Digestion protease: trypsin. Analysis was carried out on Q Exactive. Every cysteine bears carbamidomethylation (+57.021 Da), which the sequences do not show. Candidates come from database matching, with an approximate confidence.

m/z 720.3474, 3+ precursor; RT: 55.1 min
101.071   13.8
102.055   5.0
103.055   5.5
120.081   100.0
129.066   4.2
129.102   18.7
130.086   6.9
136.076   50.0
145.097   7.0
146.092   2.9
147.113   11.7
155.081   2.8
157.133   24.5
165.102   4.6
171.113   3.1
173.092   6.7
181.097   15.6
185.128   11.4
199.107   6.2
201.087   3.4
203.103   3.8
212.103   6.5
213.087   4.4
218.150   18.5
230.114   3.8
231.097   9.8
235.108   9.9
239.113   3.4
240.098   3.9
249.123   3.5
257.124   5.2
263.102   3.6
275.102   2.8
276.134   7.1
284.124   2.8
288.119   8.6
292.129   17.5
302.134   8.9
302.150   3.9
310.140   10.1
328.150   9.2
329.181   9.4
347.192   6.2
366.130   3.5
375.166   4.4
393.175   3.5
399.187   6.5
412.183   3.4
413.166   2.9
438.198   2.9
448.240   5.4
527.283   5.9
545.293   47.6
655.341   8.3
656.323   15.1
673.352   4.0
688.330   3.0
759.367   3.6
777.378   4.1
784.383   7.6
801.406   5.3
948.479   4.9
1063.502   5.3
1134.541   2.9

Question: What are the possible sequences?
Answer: ALYQTEAFTADFQQPTEAK (99%)

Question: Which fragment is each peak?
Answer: 120.081 is Imm-F; 136.076 is Imm-Y; 545.293 is y5; 157.133 is a2; 129.102 is y1-18; 218.150 is y2; 292.129 is internal-YQ; 181.097 is internal-PT-18; 656.323 is y6-17; 101.071 is Imm-Q; 147.113 is y1; 185.128 is b2; 310.140 is internal-PTE-18; 235.108 is internal-DF-28; 231.097 is internal-TE; 329.181 is y3-18; 328.150 is internal-PTE; 302.134 is internal-TEA; 288.119 is internal-TAD; 655.341 is y6-18; 784.383 is y7-17; 276.134 is internal-FQ; 145.097 is internal-TA-28; 130.086 is y1-17; 173.092 is internal-TA; 399.187 is internal-PTEA; 212.103 is internal-QT-18; 347.192 is y3; 199.107 is internal-PT; 527.283 is y5-18; 448.240 is y4; 801.406 is y7; 1063.502 is y9; 257.124 is internal-QQ; 102.055 is Imm-E; 948.479 is y8; 375.166 is internal-YQT-18; 213.087 is internal-TE-18; 777.378 is b7; 673.352 is y6; 203.103 is internal-TE-28; 230.114 is internal-QT; 263.102 is internal-DF; 759.367 is b7-18; 393.175 is internal-YQT; 249.123 is internal-FT; 201.087 is internal-EA; 171.113 is internal-PT-28; 688.330 is b6-18; 1134.541 is y10; 155.081 is internal-TA-18; 284.124 is internal-TEA-18

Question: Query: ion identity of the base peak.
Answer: At m/z 120.081 the ion is Imm-F, which denotes the immonium ion of phenylalanine.

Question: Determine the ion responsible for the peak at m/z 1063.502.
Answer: It is y9 at m/z 1063.502: the last 9 residues (DFQQPTEAK), charge 1+.

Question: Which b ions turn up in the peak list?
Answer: b2 and b7.